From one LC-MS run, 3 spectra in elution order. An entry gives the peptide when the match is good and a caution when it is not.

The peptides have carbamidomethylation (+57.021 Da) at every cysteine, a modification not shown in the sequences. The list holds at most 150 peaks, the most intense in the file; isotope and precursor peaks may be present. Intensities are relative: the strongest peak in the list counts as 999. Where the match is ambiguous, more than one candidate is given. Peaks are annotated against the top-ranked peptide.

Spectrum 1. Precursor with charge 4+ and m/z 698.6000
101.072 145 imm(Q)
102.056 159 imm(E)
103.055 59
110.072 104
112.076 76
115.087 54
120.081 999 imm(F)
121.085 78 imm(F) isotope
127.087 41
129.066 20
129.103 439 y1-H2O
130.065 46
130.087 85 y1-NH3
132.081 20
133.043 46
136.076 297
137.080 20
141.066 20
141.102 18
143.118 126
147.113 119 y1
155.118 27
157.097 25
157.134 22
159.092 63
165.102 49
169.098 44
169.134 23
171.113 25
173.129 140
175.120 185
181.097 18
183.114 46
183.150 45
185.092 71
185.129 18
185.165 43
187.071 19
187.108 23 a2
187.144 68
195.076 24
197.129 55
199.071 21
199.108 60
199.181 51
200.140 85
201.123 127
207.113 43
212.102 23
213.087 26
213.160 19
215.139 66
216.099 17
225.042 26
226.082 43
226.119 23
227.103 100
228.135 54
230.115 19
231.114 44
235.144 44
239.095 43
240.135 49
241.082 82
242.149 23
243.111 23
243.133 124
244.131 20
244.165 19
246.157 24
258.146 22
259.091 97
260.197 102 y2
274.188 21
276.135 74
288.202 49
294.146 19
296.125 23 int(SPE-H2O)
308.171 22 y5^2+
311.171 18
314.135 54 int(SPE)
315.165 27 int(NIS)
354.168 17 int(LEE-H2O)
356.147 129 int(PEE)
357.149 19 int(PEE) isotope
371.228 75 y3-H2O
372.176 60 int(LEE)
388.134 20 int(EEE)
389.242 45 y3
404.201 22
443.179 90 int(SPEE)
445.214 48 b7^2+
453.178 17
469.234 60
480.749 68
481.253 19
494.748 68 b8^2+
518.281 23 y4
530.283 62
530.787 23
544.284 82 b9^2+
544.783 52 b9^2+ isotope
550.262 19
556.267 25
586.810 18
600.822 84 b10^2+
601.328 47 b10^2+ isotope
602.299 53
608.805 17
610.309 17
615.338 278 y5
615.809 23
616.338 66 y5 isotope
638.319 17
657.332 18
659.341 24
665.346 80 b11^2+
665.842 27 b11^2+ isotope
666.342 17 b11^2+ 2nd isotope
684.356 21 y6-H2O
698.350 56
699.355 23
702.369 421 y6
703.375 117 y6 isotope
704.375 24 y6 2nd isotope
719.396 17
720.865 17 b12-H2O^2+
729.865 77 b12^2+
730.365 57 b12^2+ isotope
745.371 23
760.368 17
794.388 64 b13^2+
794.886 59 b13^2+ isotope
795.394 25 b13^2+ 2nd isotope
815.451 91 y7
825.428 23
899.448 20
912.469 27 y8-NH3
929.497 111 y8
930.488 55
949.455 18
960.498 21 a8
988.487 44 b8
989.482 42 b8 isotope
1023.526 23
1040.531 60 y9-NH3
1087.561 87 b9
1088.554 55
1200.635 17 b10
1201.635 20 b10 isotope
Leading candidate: VDKDRQM(ox)VVLEEEFQNISPEELK (firm, 99%)
Mods: oxidation on M7
Intensity explained: 53%
Species: Homo sapiens

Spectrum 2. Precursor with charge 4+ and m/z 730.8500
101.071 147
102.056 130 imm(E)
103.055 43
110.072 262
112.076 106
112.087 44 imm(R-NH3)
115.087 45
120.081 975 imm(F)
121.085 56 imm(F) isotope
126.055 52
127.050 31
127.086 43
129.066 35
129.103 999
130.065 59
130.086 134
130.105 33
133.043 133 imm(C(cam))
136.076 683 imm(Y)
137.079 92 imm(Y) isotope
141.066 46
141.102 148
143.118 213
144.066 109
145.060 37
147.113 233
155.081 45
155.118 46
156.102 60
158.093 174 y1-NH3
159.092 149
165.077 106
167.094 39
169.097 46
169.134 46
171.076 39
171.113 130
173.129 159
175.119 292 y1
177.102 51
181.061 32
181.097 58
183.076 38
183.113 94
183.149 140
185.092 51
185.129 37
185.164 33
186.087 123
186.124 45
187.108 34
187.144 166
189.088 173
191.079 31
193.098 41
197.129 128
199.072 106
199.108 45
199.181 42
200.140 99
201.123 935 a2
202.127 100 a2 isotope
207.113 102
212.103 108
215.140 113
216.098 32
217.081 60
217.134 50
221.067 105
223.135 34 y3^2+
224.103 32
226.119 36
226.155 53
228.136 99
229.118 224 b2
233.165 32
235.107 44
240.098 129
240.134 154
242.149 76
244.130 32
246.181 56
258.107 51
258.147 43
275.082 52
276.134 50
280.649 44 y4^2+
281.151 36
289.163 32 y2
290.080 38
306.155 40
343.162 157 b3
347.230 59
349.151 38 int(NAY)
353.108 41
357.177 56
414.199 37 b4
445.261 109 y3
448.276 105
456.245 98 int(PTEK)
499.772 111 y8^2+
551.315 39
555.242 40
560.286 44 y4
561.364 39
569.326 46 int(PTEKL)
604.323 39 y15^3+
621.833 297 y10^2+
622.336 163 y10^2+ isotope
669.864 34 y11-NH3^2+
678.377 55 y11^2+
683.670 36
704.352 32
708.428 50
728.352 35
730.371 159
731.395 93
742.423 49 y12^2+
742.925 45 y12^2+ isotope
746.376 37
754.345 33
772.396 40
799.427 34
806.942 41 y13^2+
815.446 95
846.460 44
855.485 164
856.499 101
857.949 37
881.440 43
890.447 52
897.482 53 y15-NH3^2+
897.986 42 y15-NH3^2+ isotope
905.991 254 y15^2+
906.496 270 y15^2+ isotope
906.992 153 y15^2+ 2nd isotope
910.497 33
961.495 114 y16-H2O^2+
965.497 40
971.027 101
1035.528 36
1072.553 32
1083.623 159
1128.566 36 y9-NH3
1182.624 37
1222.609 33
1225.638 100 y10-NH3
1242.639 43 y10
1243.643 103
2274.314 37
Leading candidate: DINAYN(deam)CEEPTEKLPFPIIDDRNR (fair, 70%); alternatively DINAYNCEEPTEKLPFPIIDDRNR as its M+1 isotope (speculative, 10%); alternatively DIN(deam)AYNCEEPTEKLPFPIIDDRNR (speculative, 5%)
Species: Homo sapiens

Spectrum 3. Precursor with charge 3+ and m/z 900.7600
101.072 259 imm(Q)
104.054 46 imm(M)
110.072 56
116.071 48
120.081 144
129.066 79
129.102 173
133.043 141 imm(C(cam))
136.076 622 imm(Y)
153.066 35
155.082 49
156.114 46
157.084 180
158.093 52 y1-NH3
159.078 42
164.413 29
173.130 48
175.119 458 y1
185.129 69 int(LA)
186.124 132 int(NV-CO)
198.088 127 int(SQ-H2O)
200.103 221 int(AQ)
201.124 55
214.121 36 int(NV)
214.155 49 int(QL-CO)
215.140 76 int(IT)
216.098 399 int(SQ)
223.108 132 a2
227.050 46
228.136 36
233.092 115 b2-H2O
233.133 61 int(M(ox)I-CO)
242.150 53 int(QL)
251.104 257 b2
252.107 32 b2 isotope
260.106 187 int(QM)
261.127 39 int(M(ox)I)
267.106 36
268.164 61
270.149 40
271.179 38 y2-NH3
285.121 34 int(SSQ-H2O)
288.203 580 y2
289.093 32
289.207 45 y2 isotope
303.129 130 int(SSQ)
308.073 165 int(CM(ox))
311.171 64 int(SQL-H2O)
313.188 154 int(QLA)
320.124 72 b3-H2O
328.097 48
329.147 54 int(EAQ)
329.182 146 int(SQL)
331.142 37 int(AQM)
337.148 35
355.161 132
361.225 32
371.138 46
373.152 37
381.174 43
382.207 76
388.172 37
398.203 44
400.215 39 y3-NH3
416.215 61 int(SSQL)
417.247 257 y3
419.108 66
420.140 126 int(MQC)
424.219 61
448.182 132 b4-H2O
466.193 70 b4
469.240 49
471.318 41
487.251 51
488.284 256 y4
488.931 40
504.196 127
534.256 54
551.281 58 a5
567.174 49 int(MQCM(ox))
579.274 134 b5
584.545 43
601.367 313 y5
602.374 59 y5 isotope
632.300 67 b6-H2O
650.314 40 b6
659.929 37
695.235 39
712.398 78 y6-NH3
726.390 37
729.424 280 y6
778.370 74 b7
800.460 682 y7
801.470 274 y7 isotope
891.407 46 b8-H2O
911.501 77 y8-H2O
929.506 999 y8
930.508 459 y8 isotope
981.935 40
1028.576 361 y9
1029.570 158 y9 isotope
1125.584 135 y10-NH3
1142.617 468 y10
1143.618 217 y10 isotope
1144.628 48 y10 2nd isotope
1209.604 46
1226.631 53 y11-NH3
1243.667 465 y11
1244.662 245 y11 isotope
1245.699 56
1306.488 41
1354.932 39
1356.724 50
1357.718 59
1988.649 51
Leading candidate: YSSQLAQMQCM(ox)ITNVEAQLAEIR (fair, 75%); alternatively YSSQLAQM(ox)QCMITNVEAQLAEIR (speculative, 20%)
Too few site-determining ions to place the modification firmly.

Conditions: Source organism: Homo sapiens. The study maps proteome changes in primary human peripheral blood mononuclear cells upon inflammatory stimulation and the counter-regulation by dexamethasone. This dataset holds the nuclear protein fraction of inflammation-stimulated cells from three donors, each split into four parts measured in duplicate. Proteolysis: trypsin. How were the ions fragmented? By HCD.